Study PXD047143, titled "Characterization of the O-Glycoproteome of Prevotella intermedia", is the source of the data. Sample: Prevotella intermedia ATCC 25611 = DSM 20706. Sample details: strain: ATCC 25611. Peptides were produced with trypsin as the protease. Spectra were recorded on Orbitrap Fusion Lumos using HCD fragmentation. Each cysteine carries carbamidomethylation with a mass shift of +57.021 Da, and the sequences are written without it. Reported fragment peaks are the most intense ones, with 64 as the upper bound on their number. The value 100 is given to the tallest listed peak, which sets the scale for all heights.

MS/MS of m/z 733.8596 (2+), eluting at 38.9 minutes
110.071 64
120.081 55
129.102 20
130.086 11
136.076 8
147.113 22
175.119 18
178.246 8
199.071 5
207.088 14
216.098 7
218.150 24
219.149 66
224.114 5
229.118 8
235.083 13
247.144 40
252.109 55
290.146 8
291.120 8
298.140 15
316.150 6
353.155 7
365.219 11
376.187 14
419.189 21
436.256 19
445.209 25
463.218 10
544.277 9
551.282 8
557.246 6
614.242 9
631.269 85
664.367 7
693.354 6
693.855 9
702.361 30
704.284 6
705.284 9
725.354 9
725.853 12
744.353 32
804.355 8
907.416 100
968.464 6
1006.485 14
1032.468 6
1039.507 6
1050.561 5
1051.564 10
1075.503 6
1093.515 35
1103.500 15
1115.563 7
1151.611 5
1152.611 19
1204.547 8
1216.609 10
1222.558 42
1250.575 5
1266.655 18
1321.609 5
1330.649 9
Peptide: HNTGFM[+15.9949]VLDAFAK, probability 99%
Mods: oxidation on M6 | Theoretical neutral mass: 1465.7024 Da | Precursor error: +1.5 ppm | Share of listed intensity explained: 29% | Backbone bonds with an ion: 10 of 12 | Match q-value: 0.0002 | Protein: Peptidyl-tRNA hydrolase (pth, A0A2G8I5I4) | Protein positions: 21-33 | Measured neutral mass: 1465.705 Da | Residues whose order the peaks leave open: H1-N2, G4-F5
Ion assignments: imm H = 110.071 | imm F = 120.081 | y(1)-18 = 129.102 | y(1)-17 = 130.086 | y(1) = 147.113 | y(2) = 218.150 | a(2) = 224.114 | b(2)-17 = 235.083 | b(2) = 252.109 | b(3) = 353.155 | y(3) = 365.219 | y(4) = 436.256 | y(5) = 551.282 | b(5) = 557.246 | y(6) = 664.367 | b(6) = 704.284 | y(10)-64 = 1050.561 | y(11)-64 = 1151.611
Likely co-fragmented peptide: FVESVYIPDEDR [z=2] - y(1) = 175.119 | b(2) = 247.144 | y(2) = 290.146 | b(3) = 376.187 | y(3) = 419.189 | b(4) = 463.218 | y(5) = 631.269 | b(6) = 725.354 | y(6) = 744.353 | y(7) = 907.416 | y(8) = 1006.485 | y(9) = 1093.515 | y(10) = 1222.558